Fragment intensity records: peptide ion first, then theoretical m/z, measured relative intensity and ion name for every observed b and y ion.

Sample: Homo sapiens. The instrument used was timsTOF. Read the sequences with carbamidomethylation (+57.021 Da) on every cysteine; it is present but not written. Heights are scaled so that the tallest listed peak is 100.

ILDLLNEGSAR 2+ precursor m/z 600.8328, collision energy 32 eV
227.175 <18> b2 / 333.188 <42> y3 / 342.202 <69> b3 / 390.210 <34> y4 / 455.286 <30> b4 / 519.252 <18> y5 / 568.370 <26> b5 / 633.295 <100> y6 / 746.379 <70> y7 / 811.456 <14> b7 /
859.463 <80> y8 / 974.490 <52> y9 / 1087.574 <45> y10

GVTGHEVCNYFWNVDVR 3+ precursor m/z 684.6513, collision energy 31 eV
274.187 <46> y2 / 389.214 <35> y3 / 452.225 <33> b5 / 488.283 <26> y4 / 559.240 <74> b10^2+ / 581.268 <21> b6 / 602.326 <61> y5 / 632.774 <60> b11^2+ / 680.336 <48> b7 / 782.836 <32> b13^2+ /
788.405 <100> y6 / 832.370 <33> b14^2+ / 840.367 <37> b8 / 897.904 <26> y14^2+ / 935.473 <33> y7 / 954.410 <61> b9 / 1098.537 <22> y8 / 1117.473 <25> b10 / 1264.542 <32> b11 / 1450.621 <24> b12

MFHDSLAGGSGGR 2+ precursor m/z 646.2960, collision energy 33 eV
416.175 <65> b3 / 433.215 <50> y5 / 490.237 <44> y6 / 531.202 <26> b4 / 561.274 <61> y7 / 618.234 <46> b5 / 674.358 <46> y8 / 731.318 <29> b6 / 761.390 <100> y9 / 802.355 <45> b7 /
859.377 <29> b8 / 876.417 <35> y10 / 916.398 <57> b9 / 1013.476 <25> y11 / 1060.452 <29> b11

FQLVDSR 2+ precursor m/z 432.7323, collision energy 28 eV
262.151 <18> y2 / 276.134 <18> b2 / 377.178 <15> y3 / 389.218 <14> b3 / 476.246 <69> y4 / 589.330 <100> y5 / 717.389 <35> y6

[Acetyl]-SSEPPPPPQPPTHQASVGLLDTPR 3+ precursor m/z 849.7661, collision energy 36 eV
217.082 <18> b2 / 346.124 <67> b3 / 373.219 <34> y3 / 443.177 <45> b4 / 488.246 <40> y4 / 540.230 <29> b5 / 601.330 <44> y5 / 637.283 <33> b6 / 647.349 <29> y12^2+ / 714.414 <26> y6 /
771.436 <24> y7 / 794.926 <34> y15^2+ / 907.481 <21> y17^2+ / 956.008 <53> y18^2+ / 957.536 <34> y9 / 1004.534 <100> y19^2+ / 1053.061 <56> y20^2+ / 1101.587 <50> y21^2+ / 1156.632 <15> y11

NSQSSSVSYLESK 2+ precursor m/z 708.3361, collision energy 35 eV
330.141 <64> b3 / 363.187 <37> y3 / 417.173 <55> b4 / 476.271 <53> y4 / 591.237 <65> b6 / 639.335 <27> y5 / 690.305 <44> b7 / 726.367 <100> y6 / 777.337 <41> b8 / 825.435 <74> y7 /
912.467 <80> y8 / 999.499 <30> y9 / 1086.531 <56> y10 / 1214.590 <53> y11

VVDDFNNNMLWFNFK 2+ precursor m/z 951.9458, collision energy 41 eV
294.181 <14> y2 / 408.224 <68> y3 / 429.198 <54> b4 / 555.293 <100> y4 / 576.266 <35> b5 / 690.309 <27> b6 / 741.372 <68> y5 / 804.352 <28> b7 / 854.456 <41> y6 / 918.395 <40> b8 /
985.496 <32> y7 / 1049.436 <99> b9 / 1099.539 <18> y8 / 1162.520 <13> b10 / 1213.582 <28> y9 / 1327.625 <81> y10 / 1348.599 <32> b11 / 1495.667 <35> b12

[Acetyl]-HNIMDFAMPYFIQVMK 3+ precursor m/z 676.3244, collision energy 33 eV
278.153 <46> y2 / 377.222 <49> y3 / 407.204 <39> b3 / 505.280 <47> y4 / 513.278 <100> y8^2+ / 538.244 <21> b4 / 578.798 <65> y9^2+ / 618.364 <67> y5 / 653.271 <48> b5 / 765.433 <50> y6 /
800.340 <52> b6 / 871.377 <91> b7 / 928.496 <42> y7 / 1002.417 <53> b8 / 1025.549 <56> y8

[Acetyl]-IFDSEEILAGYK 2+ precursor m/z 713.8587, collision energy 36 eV
367.198 <67> y3 / 418.197 <78> b3 / 438.235 <81> y4 / 505.229 <82> b4 / 551.319 <64> y5 / 664.403 <100> y6 / 763.314 <41> b6 / 793.445 <47> y7 / 922.488 <64> y8 / 1009.520 <63> y9 /
1124.547 <70> y10 / 1271.615 <70> y11

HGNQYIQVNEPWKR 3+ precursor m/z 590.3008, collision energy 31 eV
300.630 <26> b5^2+ / 303.214 <23> y2 / 309.131 <26> b3 / 357.172 <59> b6^2+ / 415.219 <25> y6^2+ / 421.201 <40> b7^2+ / 437.189 <32> b4 / 464.754 <22> y7^2+ / 470.735 <14> b8^2+ / 489.293 <13> y3 /
585.325 <12> y9^2+ / 586.346 <48> y4 / 592.278 <40> b10^2+ / 600.253 <100> b5 / 666.857 <7> y10^2+ / 713.337 <29> b6 / 715.389 <11> y5 / 730.886 <18> y11^2+ / 787.907 <30> y12^2+ / 816.418 <26> y13^2+ /
829.432 <37> y6 / 841.395 <15> b7 / 928.500 <20> y7 / 940.464 <12> b8 / 1054.506 <10> b9 / 1056.558 <34> y8 / 1169.643 <14> y9 / 1183.549 <23> b10